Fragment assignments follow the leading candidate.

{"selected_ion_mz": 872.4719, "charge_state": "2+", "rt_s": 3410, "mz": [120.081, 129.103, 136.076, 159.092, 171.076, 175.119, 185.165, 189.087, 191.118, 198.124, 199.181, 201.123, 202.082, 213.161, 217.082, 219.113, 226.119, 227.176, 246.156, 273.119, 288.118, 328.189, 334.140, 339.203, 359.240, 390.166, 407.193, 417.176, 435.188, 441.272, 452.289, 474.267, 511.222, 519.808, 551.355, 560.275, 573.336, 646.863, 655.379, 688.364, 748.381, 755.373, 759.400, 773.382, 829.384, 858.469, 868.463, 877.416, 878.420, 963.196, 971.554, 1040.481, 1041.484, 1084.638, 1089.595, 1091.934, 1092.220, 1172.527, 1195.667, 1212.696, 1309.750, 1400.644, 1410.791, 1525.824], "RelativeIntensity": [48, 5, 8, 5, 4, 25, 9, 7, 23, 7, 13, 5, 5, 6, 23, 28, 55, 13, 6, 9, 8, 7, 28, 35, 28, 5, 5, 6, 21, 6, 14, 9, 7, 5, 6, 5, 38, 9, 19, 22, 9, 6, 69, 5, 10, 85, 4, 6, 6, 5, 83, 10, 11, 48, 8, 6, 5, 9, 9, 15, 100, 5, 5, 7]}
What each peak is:
m/z 1309.750: y12
m/z 858.469: y8
m/z 971.554: y9
m/z 759.400: y7
m/z 226.119: internal PQ
m/z 120.081: imm. F
m/z 1084.638: y10
m/z 573.336: y5
m/z 339.203: internal PQL
m/z 334.140: b3
m/z 219.113: b2
m/z 359.240: y3
m/z 175.119: y1
m/z 191.118: a2
m/z 217.082: internal DT
m/z 688.364: y6
m/z 435.188: b4
m/z 655.379: y12 2+
m/z 1212.696: y11
m/z 452.289: internal PQLL
m/z 199.181: internal LL-CO
m/z 227.176: internal LL
m/z 185.165: internal LV-CO
m/z 1195.667: y11-NH3
m/z 474.267: y4
m/z 646.863: y12-NH3 2+
m/z 288.118: internal ADT
m/z 328.189: internal VDL
m/z 189.087: internal DT-CO
m/z 198.124: internal PQ-CO
m/z 1525.824: y14
m/z 755.373: b7-H2O
m/z 551.355: internal PQLLV
m/z 417.176: b4-H2O
m/z 213.161: internal LV
m/z 246.156: y2
m/z 407.193: a4
m/z 1410.791: y13
m/z 773.382: b7
m/z 868.463: b8-H2O
Possible peptides: {"FADTPQLLVADVDLAR": "very strong"}
PTMs: none | Calculated mass: 1742.9203 Da | Precursor mass error: +5.1 ppm | Explained intensity: 86% | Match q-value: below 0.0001 | Protein match: Glutamine-dependent NAD(+) synthetase (nadE, Q0RKR0)

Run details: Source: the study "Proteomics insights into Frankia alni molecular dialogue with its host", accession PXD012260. The sample under study is from Frankia alni ACN14a. Recorded for this sample: strain: ACN14a. The peptides come from proteins digested with trypsin. Instrument of acquisition: Q Exactive.